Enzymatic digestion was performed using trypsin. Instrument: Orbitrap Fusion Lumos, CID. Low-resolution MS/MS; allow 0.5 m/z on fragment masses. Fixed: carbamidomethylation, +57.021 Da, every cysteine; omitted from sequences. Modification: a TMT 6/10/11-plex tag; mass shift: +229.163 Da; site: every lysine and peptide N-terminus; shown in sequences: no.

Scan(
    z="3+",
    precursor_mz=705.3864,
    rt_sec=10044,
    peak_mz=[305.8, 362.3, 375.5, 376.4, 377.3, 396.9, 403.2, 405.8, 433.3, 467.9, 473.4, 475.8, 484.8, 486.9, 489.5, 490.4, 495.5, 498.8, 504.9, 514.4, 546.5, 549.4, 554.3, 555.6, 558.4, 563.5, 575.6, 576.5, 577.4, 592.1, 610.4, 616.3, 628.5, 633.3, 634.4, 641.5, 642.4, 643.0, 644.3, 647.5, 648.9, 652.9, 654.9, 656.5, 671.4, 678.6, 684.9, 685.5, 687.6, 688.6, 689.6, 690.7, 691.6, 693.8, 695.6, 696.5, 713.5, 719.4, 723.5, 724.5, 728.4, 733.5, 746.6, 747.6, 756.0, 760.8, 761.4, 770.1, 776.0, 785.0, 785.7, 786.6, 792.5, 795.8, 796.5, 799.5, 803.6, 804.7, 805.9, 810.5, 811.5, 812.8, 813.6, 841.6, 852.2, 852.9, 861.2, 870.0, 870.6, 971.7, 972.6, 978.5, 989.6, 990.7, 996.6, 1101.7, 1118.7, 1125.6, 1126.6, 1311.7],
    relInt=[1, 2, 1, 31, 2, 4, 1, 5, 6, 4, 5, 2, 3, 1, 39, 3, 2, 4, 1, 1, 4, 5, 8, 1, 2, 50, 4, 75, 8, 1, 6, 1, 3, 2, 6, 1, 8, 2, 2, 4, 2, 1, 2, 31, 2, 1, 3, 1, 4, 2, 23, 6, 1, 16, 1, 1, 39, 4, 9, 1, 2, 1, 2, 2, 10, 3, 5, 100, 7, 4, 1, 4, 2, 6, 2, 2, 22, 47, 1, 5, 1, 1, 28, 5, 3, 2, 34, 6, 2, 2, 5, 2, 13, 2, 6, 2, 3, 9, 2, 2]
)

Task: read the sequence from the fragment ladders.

The 3+ precursor ion, m/z 705.3864, has neutral mass 2113.137 Da.

The y ions, taken from the C-terminus, build up from water plus a proton (19.018):
y1 376.4: +357.4 = K(+229.16)
y2 489.5: +113.1 = L/I
y3 576.5: +87.0 = S
y4 689.6: +113.1 = L/I
y5 803.6: +114.0 = N
y6 989.6: +186.0 = W
y7 1118.7: +129.1 = E
Delta mass, final y ion to intact peptide (MH+): 995.4 = an unread stretch

The b ions, taken from the N-terminus, build up from a proton (1.007):
b2 473.4: +472.4 = maybe D + Q, or E + N, or G + W, or R + S, after taking off the terminal +229.16; order not shown
b3 610.4: +137.0 = H
b4 723.5: +113.1 = L/I
b5 810.5: +87.0 = S
b6 996.6: +186.1 = W
b7 1125.6: +129.0 = E
b8 1311.7: +186.1 = W

Sequence with mass gaps: [472.4 Da]HLSWEWNLSLK. Mass does not tell L from I, so L stands for either.

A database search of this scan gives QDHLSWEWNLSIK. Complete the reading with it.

- (tmt)-QD: calculated 472.248, observed 472.4
Its calculated mass is 2113.136 Da, and the precursor gives 2113.137.

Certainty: high
Assigned peaks:
  362.3 b4(2+)
  376.4 y1
  377.3 y1+i
  405.8 b5(2+)
  473.4 b2
  489.5 y2
  490.4 y2+i
  498.8 b6(2+)
  554.3 b7-H2O(2+)
  563.5 b7(2+)
  576.5 y3
  577.4 y3+i
  610.4 b3
  656.5 b8(2+)
  689.6 y4
  690.7 y4+i
  713.5 b9(2+)
  723.5 b4
  724.5 b4+i
  770.1 b10(2+)
  792.5 b5-H2O
  803.6 y5
  804.7 b11-H2O(2+)
  810.5 b5
  811.5 b5+i
  813.6 b11(2+)
  861.2 b12-H2O(2+)
  972.6 y6-NH3
  978.5 b6-H2O
  989.6 y6
  990.7 y6+i
  996.6 b6
  1118.7 y7
  1125.6 b7
  1126.6 b7+i
  1311.7 b8